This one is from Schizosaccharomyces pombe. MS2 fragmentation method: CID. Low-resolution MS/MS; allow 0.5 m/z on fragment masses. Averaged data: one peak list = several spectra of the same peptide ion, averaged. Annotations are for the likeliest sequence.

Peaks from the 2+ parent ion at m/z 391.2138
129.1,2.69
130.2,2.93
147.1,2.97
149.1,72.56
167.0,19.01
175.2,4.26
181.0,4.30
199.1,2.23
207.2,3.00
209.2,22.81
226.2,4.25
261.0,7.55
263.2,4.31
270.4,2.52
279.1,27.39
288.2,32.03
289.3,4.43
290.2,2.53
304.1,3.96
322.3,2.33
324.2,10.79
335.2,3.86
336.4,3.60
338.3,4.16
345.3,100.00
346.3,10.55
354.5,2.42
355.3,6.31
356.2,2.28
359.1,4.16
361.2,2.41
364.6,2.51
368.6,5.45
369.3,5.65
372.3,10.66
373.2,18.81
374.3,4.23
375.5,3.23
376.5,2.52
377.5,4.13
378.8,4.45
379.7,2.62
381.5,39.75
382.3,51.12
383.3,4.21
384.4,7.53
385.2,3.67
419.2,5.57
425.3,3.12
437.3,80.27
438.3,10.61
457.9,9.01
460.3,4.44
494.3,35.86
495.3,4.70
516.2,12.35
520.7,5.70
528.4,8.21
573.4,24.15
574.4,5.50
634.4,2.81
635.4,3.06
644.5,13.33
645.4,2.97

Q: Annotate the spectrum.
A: 147.1 is y1; 345.3 is y3; 573.4 is y5; 644.5 is y6; 209.2 is b2; 324.2 is b3; 437.3 is b4; 635.4 is b6; 130.2 is y1-NH3; 382.3 is precursor-H2O^2+; 438.3 is b4 13C; 574.4 is y5 13C; 645.4 is y6 13C

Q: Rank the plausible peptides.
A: HADIPTK
Match confidence: 0.95
Lower-ranked matches: nothing close

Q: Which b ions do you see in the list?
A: b2, b3, b4 and b6.

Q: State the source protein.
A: Sphingolipid delta(4)-desaturase (dsd1, O59715), residues 349 to 355.